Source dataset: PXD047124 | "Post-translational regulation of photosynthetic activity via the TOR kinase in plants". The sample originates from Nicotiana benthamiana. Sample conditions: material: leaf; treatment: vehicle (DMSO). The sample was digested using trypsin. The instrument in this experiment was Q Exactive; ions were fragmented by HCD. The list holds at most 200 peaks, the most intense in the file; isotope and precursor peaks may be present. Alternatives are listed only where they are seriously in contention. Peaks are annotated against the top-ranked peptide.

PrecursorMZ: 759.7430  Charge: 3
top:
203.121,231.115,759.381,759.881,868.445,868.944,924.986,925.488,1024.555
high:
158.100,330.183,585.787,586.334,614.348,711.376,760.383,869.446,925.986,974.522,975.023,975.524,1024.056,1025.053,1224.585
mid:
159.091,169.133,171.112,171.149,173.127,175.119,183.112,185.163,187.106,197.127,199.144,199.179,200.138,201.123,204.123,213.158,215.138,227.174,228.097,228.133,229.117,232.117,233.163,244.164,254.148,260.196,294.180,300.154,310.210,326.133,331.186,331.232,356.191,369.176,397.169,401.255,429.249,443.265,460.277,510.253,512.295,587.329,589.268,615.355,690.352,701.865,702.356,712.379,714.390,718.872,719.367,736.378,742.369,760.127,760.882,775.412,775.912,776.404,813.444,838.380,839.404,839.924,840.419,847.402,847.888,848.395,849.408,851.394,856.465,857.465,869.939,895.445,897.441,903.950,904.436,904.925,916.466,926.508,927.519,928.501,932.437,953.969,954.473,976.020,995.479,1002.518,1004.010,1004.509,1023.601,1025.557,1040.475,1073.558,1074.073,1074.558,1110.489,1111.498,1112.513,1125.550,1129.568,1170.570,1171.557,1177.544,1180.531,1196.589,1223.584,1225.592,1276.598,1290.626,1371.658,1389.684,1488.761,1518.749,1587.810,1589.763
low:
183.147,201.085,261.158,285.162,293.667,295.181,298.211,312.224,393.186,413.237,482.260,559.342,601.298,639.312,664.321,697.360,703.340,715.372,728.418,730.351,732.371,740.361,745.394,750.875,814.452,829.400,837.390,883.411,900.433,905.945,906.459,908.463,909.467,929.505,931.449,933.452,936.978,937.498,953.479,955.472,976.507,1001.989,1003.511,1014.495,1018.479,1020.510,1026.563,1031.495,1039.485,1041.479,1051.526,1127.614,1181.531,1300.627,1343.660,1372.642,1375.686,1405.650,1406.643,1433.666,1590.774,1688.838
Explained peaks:
260.196	y(2)+
331.232	y(3)+
460.277	y(4)+
559.342	y(5)+
690.352	y(12)++
718.872	y(13)++
775.412	y(14)++
839.924	y(15)++
868.445	y(16)++
924.986	y(17)++
974.522	y(18)++
1024.056	y(19)++
231.115	b(2)+
330.183	b(3)+
429.249	b(4)+
1518.749	b(14)+
909.467	b(17)++
916.466	y(17)-NH3++
937.498	b(10)-H2O+
750.875	b(14)-H2O++
203.121	a(2)+
401.255	a(4)+
171.112	int LG
171.149	int VV-CO
173.127	int SL-CO
183.112	int SL-H2O
185.163	int VL-CO
199.144	int VV
201.085	int EA
201.123	int SL
213.158	int VL
228.133	int LGG
229.117	int VE
298.211	int VVV
300.154	int LGE
312.224	int VVL
413.237	int LGEL
204.123	a(2)+ M+1
232.117	b(2)+ M+1
331.186	b(3)+ M+1
775.912	y(14)++ M+1
840.419	y(15)++ M+1
868.944	y(16)++ M+1
869.446	y(16)++ M+2
925.488	y(17)++ M+1
925.986	y(17)++ M+2
975.023	y(18)++ M+1
975.524	y(18)++ M+2
976.020	y(18)++ M+3
1024.555	y(19)++ M+1
1025.053	y(19)++ M+2
1025.557	y(19)++ M+3
Putative peptide: MVVVLGELGGRDEYSLVEALK
Certainty: secure, 99%
Chemical formula: C101H169N25O32S
Monoisotopic mass: 2276.2086 Da
Intensity explained: 47%
Cleavages seen: 13 of 20
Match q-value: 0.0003
Protein: ATP-citrate synthase beta chain protein 2 (LOC107795386, A0AC58SL90)
Location: 225-245